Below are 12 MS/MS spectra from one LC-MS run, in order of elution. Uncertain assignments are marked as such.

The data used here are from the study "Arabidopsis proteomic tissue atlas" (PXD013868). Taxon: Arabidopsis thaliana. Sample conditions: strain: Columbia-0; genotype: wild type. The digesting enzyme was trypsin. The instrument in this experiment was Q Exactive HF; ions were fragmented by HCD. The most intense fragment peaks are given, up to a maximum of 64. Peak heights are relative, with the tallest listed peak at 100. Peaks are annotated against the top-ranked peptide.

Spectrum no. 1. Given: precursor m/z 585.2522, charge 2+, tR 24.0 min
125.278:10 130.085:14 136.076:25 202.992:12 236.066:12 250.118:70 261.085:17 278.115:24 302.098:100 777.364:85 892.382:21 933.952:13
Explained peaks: {"777.364": "y7", "892.382": "y8", "278.115": "b2", "130.085": "y1-NH3", "261.085": "b2-NH3", "250.118": "a2", "136.076": "Y immonium"}
First choice: NYDPSETSEK
How sure: tentative
Not ruled out: none in contention

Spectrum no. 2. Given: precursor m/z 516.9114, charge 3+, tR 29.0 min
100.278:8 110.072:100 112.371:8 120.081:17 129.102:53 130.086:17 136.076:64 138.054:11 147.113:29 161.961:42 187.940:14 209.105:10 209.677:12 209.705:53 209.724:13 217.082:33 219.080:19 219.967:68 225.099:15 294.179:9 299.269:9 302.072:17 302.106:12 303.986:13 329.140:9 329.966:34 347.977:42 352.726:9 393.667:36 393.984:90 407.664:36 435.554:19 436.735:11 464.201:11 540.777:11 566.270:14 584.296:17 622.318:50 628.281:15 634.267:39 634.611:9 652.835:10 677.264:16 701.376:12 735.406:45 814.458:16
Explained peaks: {"147.113": "y1", "294.179": "y2", "622.318": "y5", "735.406": "y6", "436.735": "y7^2+", "540.777": "y9^2+", "584.296": "y10^2+", "652.835": "y11^2+", "435.554": "y11^3+", "677.264": "b6", "407.664": "b7^2+", "464.201": "b8^2+", "628.281": "b11^2+", "129.102": "y1-H2O", "130.086": "y1-NH3", "217.082": "a2", "110.072": "H immonium", "120.081": "F immonium"}
First choice: DEHSHAHLAEQFK
How sure: confident
Not ruled out: none in contention
Backbone bonds with an ion: 8 of 12

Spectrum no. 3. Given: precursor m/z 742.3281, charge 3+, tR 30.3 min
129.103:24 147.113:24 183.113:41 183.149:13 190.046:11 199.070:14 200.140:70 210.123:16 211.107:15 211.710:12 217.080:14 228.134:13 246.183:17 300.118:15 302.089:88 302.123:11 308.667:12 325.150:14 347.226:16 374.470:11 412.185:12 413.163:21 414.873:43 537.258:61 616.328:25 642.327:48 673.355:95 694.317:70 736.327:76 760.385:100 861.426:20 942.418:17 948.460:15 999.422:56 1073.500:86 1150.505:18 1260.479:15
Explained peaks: {"147.113": "y1", "347.226": "y3", "616.328": "y6", "308.667": "y6^2+", "673.355": "y7", "760.385": "y8", "861.426": "y9", "948.460": "y10", "1150.505": "y12", "999.422": "y20^2+", "228.134": "b2", "129.103": "y1-H2O", "210.123": "b2-H2O", "211.107": "b2-NH3", "325.150": "b3-H2O", "412.185": "b4-H2O", "413.163": "b4-NH3", "942.418": "b9-H2O", "1260.479": "b12-NH3", "200.140": "a2", "736.327": "p-H2O^3+", "199.070": "SE-H2O internal", "217.080": "SE internal"}
First choice: QVDSEDGKTDSDSTSGPGDSLK
How sure: fairly confident
Not ruled out: none in contention
Backbone bonds with an ion: 9 of 21

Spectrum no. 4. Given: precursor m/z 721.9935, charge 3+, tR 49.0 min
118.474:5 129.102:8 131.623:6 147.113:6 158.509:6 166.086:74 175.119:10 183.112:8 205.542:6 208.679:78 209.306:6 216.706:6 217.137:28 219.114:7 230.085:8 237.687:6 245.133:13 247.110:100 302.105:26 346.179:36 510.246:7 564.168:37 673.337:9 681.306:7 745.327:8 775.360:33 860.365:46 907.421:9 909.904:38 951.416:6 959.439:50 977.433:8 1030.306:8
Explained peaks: {"175.119": "y1", "907.421": "y8", "745.327": "y13^2+", "860.365": "y15^2+", "909.904": "y16^2+", "959.439": "y17^2+", "247.110": "b2", "346.179": "b3", "183.112": "b2-CH4SO", "219.114": "a2", "217.137": "LM-CO internal", "245.133": "LM internal"}
First choice: VM(ox)VVTEQDSDHNGSTLMER
How sure: fairly confident
Not ruled out: none in contention
Backbone bonds with an ion: 6 of 18

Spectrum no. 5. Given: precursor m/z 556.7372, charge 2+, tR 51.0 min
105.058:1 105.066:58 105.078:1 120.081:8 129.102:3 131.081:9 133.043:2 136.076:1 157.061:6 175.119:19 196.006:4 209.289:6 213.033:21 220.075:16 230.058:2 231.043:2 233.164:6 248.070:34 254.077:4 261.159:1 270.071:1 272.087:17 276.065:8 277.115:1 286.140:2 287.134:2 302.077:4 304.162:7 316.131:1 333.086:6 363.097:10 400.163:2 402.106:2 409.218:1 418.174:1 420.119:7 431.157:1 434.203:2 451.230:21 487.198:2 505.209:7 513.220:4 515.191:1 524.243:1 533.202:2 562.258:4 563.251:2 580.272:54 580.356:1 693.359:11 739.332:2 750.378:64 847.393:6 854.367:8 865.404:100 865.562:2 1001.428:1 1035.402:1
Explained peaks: {"175.119": "y1", "304.162": "y2", "451.230": "y3", "580.272": "y4", "693.359": "y5", "750.378": "y6", "865.404": "y7", "513.220": "y8^2+", "248.070": "b2", "363.097": "b3", "420.119": "b4", "533.202": "b5", "287.134": "y2-NH3", "434.203": "y3-NH3", "562.258": "y4-H2O", "563.251": "y4-NH3", "847.393": "y7-H2O", "230.058": "b2-H2O", "402.106": "b4-H2O", "515.191": "b5-H2O", "220.075": "a2", "505.209": "a5", "276.065": "C(cam)D internal", "286.140": "DGI internal", "333.086": "C(cam)DG internal", "120.081": "F immonium", "133.043": "C(cam) immonium"}
First choice: SC(cam)DGIEFER
How sure: confident
Not ruled out: none in contention
Backbone bonds with an ion: 8 of 8

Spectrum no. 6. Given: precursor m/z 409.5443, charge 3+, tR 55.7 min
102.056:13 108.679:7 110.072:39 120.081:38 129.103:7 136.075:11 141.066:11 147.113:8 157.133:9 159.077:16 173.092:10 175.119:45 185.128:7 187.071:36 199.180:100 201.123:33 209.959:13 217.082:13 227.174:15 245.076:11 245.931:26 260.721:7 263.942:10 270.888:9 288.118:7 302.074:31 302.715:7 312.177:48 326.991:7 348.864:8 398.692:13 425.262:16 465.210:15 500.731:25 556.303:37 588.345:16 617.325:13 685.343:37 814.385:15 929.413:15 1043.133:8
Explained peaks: {"175.119": "y1", "312.177": "y2", "425.262": "y3", "556.303": "y4", "685.343": "y5", "814.385": "y6", "929.413": "y7", "465.210": "y7^2+", "500.731": "y8^2+", "227.174": "b2", "398.692": "y6-H2O^2+", "199.180": "a2", "157.133": "LA-CO internal", "159.077": "AD-CO internal", "185.128": "LA internal", "187.071": "AD internal", "217.082": "DE-CO internal", "245.076": "DE internal", "102.056": "E immonium", "110.072": "H immonium"}
First choice: LLADEEMLHR
How sure: confident
Not ruled out: none in contention
Backbone bonds with an ion: 8 of 9

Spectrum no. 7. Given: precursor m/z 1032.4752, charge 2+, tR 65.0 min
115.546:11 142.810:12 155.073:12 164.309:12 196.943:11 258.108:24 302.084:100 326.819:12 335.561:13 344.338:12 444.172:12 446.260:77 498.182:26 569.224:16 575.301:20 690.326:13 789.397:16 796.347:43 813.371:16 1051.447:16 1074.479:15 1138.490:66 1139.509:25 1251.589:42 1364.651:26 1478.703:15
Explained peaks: {"446.260": "y4", "575.301": "y5", "690.326": "y6", "789.397": "y7", "1138.490": "y10", "1364.651": "y12", "1478.703": "y13", "258.108": "b2", "444.172": "b4", "813.371": "b8", "498.182": "b5-NH3", "569.224": "b6-NH3", "796.347": "b8-NH3"}
First choice: QEGEAANLISM(ox)DVDEPTTK
How sure: confident
Not ruled out: none in contention
Backbone bonds with an ion: 10 of 18

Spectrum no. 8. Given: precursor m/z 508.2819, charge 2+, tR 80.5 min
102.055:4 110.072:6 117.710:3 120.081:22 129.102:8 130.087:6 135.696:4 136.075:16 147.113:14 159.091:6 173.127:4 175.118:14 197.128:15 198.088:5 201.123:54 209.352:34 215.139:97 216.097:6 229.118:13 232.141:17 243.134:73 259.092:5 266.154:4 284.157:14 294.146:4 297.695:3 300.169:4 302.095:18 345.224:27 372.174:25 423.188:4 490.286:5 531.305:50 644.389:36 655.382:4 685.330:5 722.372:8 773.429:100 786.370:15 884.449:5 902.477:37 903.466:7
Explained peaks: {"175.118": "y1", "232.141": "y2", "345.224": "y3", "531.305": "y4", "266.154": "y4^2+", "644.389": "y5", "773.429": "y6", "902.477": "y7", "243.134": "b2", "372.174": "b3", "884.449": "y7-H2O", "215.139": "a2", "259.092": "EE internal", "300.169": "LW internal", "102.055": "E immonium", "159.091": "W immonium"}
First choice: LEELWLGR
How sure: confident
Not ruled out: none in contention
Backbone bonds with an ion: 7 of 7
Taxon: Arabidopsis thaliana

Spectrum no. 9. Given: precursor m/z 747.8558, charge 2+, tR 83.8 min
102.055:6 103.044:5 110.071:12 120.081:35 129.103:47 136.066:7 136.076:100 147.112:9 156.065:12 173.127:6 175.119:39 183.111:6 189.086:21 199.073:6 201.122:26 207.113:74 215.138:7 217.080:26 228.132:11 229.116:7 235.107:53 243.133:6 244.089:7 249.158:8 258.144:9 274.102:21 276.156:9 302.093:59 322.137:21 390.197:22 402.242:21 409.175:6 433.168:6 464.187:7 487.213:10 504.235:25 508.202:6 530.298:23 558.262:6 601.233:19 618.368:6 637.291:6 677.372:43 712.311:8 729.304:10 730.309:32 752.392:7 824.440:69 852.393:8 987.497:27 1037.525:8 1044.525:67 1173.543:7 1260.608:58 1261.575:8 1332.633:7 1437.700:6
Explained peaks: {"175.119": "y1", "402.242": "y3", "530.298": "y4", "677.372": "y5", "824.440": "y6", "987.497": "y7", "1044.525": "y8", "1260.608": "y10", "235.107": "b2", "322.137": "b3", "508.202": "b5", "433.168": "b4-H2O", "207.113": "a2", "189.086": "SE-CO internal", "199.073": "SE-H2O internal", "217.080": "SE internal", "228.132": "NI internal", "274.102": "SEG internal", "102.055": "E immonium", "120.081": "F immonium", "136.076": "Y immonium"}
First choice: YASEGYFFQNIR
How sure: confident
Not ruled out: none in contention
Backbone bonds with an ion: 9 of 11

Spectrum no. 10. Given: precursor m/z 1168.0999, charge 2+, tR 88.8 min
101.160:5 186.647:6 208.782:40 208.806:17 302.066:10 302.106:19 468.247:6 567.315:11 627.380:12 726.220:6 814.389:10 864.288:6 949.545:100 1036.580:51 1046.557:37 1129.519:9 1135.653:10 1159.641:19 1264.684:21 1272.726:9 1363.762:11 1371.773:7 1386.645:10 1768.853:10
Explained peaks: {"627.380": "y5", "949.545": "y8", "1036.580": "y9", "1135.653": "y10", "1264.684": "y11", "1363.762": "y12", "1768.853": "y15", "468.247": "b5", "567.315": "b6", "1386.645": "b13"}
First choice: AGEPLVM(ox)EEVEVSPPQPLEIR
How sure: fairly confident
Not ruled out: none in contention
Backbone bonds with an ion: 8 of 20

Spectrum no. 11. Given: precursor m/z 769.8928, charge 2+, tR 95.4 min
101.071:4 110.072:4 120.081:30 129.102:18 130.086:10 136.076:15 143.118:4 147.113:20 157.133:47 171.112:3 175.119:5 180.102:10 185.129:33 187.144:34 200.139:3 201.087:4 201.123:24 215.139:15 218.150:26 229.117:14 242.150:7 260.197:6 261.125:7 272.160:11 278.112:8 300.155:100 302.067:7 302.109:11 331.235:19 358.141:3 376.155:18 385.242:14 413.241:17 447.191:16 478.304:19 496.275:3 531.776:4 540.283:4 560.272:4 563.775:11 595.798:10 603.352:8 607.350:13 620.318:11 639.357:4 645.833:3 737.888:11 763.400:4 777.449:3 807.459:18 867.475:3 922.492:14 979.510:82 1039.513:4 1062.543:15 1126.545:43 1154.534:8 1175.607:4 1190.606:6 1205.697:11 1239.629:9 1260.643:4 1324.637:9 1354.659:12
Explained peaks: {"147.113": "y1", "218.150": "y2", "331.235": "y3", "478.304": "y4", "607.350": "y5", "807.459": "y7", "922.492": "y8", "979.510": "y9", "1126.545": "y10", "563.775": "y10^2+", "1239.629": "y11", "620.318": "y11^2+", "1354.659": "y12", "185.129": "b2", "300.155": "b3", "413.241": "b4", "560.272": "b5", "129.102": "y1-H2O", "130.086": "y1-NH3", "200.139": "y2-H2O", "201.123": "y2-NH3", "1062.543": "y10-CH4SO", "531.776": "y10-CH4SO^2+", "496.275": "b5-CH4SO", "157.133": "a2", "272.160": "a3", "385.242": "a4", "737.888": "p-CH4SO^2+", "229.117": "LD internal", "261.125": "LM(ox) internal", "376.155": "DLM(ox) internal", "120.081": "F immonium"}
First choice: ALDLM(ox)GDSLEFLAK
How sure: confident
Not ruled out: none in contention
Backbone bonds with an ion: 11 of 13

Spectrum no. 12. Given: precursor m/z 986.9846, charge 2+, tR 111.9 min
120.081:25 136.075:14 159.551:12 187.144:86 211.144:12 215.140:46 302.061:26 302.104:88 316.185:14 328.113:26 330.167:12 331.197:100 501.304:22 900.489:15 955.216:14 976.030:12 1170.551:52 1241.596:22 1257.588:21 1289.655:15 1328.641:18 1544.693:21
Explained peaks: {"331.197": "y3", "501.304": "y5", "1170.551": "y10", "1241.596": "y11", "1544.693": "y14", "215.140": "b2", "316.185": "b3", "187.144": "a2", "211.144": "LP internal", "330.167": "TLD internal", "120.081": "F immonium"}
First choice: TLTLDTSAFMDEFGLPSK
How sure: fairly confident
Not ruled out: none in contention
Backbone bonds with an ion: 7 of 17